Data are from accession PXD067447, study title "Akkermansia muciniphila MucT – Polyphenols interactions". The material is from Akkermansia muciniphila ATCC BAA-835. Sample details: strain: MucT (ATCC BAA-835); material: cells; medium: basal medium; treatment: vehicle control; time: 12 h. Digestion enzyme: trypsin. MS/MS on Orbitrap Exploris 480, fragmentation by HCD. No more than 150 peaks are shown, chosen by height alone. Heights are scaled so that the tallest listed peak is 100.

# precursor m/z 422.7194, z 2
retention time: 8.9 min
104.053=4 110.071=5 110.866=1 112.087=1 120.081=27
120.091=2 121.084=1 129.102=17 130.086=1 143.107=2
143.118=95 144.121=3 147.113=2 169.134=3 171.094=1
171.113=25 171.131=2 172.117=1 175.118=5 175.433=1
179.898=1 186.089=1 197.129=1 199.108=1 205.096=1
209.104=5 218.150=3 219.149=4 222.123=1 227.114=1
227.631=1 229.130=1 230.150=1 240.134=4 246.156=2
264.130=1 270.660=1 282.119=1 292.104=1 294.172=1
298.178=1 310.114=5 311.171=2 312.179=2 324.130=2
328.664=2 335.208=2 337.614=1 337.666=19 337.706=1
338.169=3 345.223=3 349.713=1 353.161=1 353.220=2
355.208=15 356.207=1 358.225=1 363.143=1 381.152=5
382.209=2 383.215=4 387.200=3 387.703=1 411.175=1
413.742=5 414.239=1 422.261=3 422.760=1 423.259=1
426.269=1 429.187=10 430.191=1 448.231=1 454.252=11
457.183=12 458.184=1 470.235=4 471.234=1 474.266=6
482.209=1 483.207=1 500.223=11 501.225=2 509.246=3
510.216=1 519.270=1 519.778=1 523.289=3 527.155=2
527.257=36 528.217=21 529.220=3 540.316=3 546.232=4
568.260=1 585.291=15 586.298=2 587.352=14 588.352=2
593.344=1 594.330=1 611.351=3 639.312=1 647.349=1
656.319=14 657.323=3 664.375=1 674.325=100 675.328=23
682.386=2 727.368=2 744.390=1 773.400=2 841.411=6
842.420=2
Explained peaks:
| m/z | ion |
|---|---|
| 110.071 | imm H |
| 120.081 | imm F |
| 121.084 | imm F isotope |
| 129.102 | y1-H2O |
| 130.086 | y1-NH3 |
| 143.118 | a2 |
| 144.121 | a2 isotope |
| 147.113 | y1 |
| 171.113 | b2 |
| 172.117 | b2 isotope |
| 205.096 | internal-FG |
| 209.104 | internal-HA |
| 218.150 | y2 |
| 264.130 | y5^2+ |
| 310.114 | internal-GDH |
| 324.130 | internal-DHA |
| 328.664 | y6-H2O^2+ |
| 337.666 | y6^2+ |
| 338.169 | y6^2+ isotope |
| 355.208 | y3 |
| 381.152 | internal-GDHA |
| 387.200 | y7^2+ |
| 387.703 | y7^2+ isotope |
| 457.183 | internal-FGDH |
| 458.184 | internal-FGDH isotope |
| 470.235 | y4 |
| 471.234 | y4 isotope |
| 509.246 | y5-H2O |
| 527.257 | y5 |
| 656.319 | y6-H2O |
| 657.323 | y6-H2O isotope |
| 674.325 | y6 |
| 675.328 | y6 isotope |
| 773.400 | y7 |
Candidate peptides:
- AVFGDHAK (99%)
Elemental formula: C38H57N11O11; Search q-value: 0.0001; Source protein: 3-oxoacyl-[acyl-carrier-protein] synthase 2 (Amuc_1327, B2UKM8); Organism: Akkermansia muciniphila; Observed mass: 843.424 Da
Likely also present: KTPVNAAMAAHR/3 at m/z 422.90, with y1 175.118, b2 230.150, y2 312.179, y3 383.215, b4 426.269, y4 454.252, b5 540.316, y5 585.291, b6 611.351, b7 682.386, y7 727.368, y8 841.411